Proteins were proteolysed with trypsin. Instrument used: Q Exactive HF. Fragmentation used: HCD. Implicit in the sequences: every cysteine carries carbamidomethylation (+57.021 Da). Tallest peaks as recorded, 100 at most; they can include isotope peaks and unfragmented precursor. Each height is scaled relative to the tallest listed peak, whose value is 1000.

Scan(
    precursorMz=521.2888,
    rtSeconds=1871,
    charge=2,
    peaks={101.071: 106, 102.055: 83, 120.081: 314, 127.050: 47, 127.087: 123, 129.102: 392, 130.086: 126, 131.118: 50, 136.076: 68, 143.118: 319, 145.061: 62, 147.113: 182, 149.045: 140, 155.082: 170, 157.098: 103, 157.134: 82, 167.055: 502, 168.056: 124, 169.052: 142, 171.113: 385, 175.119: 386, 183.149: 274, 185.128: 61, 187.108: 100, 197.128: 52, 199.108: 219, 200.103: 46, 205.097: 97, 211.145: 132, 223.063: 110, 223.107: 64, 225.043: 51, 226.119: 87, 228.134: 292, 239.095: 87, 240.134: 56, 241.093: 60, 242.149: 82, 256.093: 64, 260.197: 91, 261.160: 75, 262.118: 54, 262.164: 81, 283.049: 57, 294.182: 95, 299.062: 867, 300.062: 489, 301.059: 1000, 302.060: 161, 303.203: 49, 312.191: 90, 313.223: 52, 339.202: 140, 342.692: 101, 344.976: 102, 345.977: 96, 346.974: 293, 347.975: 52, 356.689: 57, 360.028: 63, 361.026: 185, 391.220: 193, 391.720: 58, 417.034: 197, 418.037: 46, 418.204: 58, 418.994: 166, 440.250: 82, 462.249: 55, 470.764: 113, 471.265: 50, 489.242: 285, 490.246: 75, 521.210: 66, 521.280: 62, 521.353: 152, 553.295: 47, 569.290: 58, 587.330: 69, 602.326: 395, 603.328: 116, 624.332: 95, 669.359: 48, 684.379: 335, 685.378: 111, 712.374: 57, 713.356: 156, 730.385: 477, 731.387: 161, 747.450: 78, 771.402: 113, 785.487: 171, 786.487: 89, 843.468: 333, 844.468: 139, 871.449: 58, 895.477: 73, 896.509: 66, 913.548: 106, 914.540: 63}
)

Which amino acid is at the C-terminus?
That is arginine (R).

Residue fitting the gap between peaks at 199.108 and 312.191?
Spacing 113.083 -> leucine or isoleucine (L/I), residue mass 113.084.

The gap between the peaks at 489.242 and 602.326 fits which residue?
The separation is 113.084, consistent with leucine or isoleucine (L/I) at residue mass 113.084.

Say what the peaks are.
175.12 y1 +R, 418.20 y3 +QD, 489.24 y4 +A, 602.33 y5 +L, 730.39 y6 +Q, 843.47 y7 +L, 470.76 y8++ +P, 199.11 b2 +TP, 312.19 b3 +L, 440.25 b4 +Q, 712.37 y6-H2O, 713.36 y6-NH3, 356.69 y6-H2O++, 462.25 y8-NH3++, 294.18 b3-H2O, 171.11 a2, 339.20 int(PLQ), 101.07 Imm-Q, 471.27 y8++ isotope, 490.25 y4 isotope, 603.33 y5 isotope, 731.39 y6 isotope, 844.47 y7 isotope

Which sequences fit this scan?
TPLQLAQDR
Estimated probability: 99%
Alternative assignments: none

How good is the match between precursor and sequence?
Calculated m/z: 521.2880; error: +1.5 ppm.